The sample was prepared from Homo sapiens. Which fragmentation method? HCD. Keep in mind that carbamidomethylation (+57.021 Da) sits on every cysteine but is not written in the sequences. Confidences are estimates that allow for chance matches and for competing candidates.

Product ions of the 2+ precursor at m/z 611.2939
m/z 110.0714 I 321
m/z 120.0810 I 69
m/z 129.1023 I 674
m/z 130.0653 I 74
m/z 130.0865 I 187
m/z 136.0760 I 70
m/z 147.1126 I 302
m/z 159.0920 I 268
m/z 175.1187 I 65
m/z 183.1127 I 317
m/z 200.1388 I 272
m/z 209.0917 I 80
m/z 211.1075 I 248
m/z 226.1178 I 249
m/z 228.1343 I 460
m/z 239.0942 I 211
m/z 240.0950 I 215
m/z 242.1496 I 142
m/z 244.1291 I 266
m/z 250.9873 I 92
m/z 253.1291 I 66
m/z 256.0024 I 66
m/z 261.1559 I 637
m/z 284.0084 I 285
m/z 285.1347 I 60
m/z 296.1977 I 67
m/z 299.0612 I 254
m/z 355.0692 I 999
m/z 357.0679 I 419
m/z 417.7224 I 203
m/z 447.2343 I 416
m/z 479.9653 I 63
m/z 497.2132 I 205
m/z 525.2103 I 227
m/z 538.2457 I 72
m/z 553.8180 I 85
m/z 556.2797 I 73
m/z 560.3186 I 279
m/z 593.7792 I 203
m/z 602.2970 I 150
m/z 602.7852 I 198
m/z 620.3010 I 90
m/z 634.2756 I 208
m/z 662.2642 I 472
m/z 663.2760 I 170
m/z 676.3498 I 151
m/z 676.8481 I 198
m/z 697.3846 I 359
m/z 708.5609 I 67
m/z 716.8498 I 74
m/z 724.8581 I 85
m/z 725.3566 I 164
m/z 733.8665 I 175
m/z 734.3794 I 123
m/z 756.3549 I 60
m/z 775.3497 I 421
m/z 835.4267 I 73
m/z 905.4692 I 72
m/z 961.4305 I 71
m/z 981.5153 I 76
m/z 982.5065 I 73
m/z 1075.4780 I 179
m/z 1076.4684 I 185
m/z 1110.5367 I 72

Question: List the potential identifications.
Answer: [Gln->pyro-Glu]-QEFHHLWNK (confidence 0.99)

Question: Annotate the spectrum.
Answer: 110.07 is immonium H; 120.08 is immonium F; 129.10 is y1-H2O+; 130.09 is y1-NH3+; 147.11 is y1+; 159.09 is immonium W; 244.13 is y2-NH3+; 261.16 is y2+; 417.72 is y6++; 447.23 is y3+; 497.21 is a4+; 525.21 is b4+; 538.25 is b8++; 560.32 is y4+; 602.30 is precursor-H2O++; 602.79 is precursor-NH3++; 634.28 is a5+; 662.26 is b5+; 697.38 is y5+; 775.35 is b6+; 961.43 is b7+; 981.52 is y7+; 1075.48 is b8+; 1110.54 is y8+

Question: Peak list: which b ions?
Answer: b4, b5, b6, b7 and b8.

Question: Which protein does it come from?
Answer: Calpain-3 (CAPN3, P20807), residues 715 to 723.

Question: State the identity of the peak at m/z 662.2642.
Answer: The peak at m/z 662.2642 comes from b5+, that is, the first 5 residues (QEFHH), charge 1+.